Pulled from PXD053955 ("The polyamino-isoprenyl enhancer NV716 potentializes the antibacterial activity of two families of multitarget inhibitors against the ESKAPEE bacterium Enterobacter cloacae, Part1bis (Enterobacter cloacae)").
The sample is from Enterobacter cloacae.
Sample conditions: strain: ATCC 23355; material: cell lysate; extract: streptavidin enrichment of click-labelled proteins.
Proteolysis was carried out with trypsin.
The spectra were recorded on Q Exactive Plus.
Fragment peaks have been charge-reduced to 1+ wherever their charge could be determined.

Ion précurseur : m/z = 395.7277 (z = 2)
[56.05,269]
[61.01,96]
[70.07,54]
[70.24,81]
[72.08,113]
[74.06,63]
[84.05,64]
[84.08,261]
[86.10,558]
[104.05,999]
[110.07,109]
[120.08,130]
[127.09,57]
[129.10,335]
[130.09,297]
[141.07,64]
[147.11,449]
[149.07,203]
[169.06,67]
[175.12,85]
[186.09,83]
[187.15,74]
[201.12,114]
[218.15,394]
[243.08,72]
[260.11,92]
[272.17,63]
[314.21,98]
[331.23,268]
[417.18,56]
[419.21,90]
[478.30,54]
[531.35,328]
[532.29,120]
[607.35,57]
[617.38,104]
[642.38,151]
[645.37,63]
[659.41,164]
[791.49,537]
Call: MQTVLAK, almost certain
Molecular formula: C34H63N9O10S
Calculated monoisotopic mass: 789.4419 Da
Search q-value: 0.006
Neutral mass: 789.441 Da
Stretches of unproven order: T3-V4
Identified fragments:
immonium V	72.08
immonium T	74.06
immonium Q-NH3	84.05
immonium K-NH3	84.08
immonium L/I	86.10
immonium M	104.05
y1-H2O	129.10
y1-NH3	130.09
y1	147.11
y2-NH3	201.12
y2	218.15
b2-NH3	243.08
b2	260.11
y3-NH3	314.21
y3	331.23
y5	531.35
y6-NH3	642.38
y6	659.41